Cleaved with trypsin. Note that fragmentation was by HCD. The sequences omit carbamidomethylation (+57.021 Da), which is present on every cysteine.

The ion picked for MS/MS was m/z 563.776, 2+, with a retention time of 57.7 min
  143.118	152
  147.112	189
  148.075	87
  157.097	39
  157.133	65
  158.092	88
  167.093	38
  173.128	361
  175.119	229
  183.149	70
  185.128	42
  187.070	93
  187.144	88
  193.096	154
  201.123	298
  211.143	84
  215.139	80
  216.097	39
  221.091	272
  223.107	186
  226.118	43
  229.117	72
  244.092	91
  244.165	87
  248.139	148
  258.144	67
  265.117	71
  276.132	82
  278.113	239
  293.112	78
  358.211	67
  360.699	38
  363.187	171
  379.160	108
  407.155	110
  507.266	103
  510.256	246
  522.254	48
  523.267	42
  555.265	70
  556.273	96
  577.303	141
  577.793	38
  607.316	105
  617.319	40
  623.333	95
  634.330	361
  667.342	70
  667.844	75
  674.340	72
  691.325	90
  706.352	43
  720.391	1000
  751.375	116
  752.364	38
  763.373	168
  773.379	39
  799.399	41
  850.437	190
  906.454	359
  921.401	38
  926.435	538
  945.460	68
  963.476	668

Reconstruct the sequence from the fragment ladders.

Since the precursor at m/z 563.776 has charge 2+, its neutral mass is 1125.537 Da.

y series, C-terminal residue first, counted from water plus a proton (19.018):
y1 147.112: +128.094 = K
y3 363.187: +216.075 = possibly D + T, or E + S (order not shown)
y4 510.256: +147.069 = F
y5 623.333: +113.077 = L/I
y6 720.391: +97.058 = P
y(n) 906.454: +186.063 = possibly W, or A + D, or E + G (order not shown)
y(n) 963.476: +57.022 = G
Final y -> MH+: 163.07 = Y

The b series is read from the N-terminus and starts from a proton (1.007):
b2 221.091: +220.084 = possibly G + Y (order not shown)
b3 278.113: +57.022 = G
b4 407.155: +129.042 = possibly E

Together the steps give YGG<gap 129.042>PLF<gap 216.075>K, with each open stretch written as its mass. Mass does not tell L from I, so L stands for either.

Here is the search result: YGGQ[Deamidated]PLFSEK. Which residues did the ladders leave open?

The gap of 129.042 is Q[Deamidated], calculated 129.043.
The gap of 216.075 is SE, calculated 216.075.
The whole peptide comes to 1125.534 Da, against 1125.537 measured.

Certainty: confident, 99%
Assignments: y1 147.112, int. PL-CO 183.149, int. GQ[Deamidated] 187.070, a2 193.096, int. PL 211.143, b2 221.091, int. GGQ[Deamidated] 244.092, y2-H2O 258.144, b3 278.113, int. PLF 358.211, y6²⁺ 360.699, y3 363.187, a4 379.160, b4 407.155, y4 510.256, precursor-NH3²⁺ 555.265, y5 623.333, y6 720.391, y8 906.454, y9-H2O 945.460, y9 963.476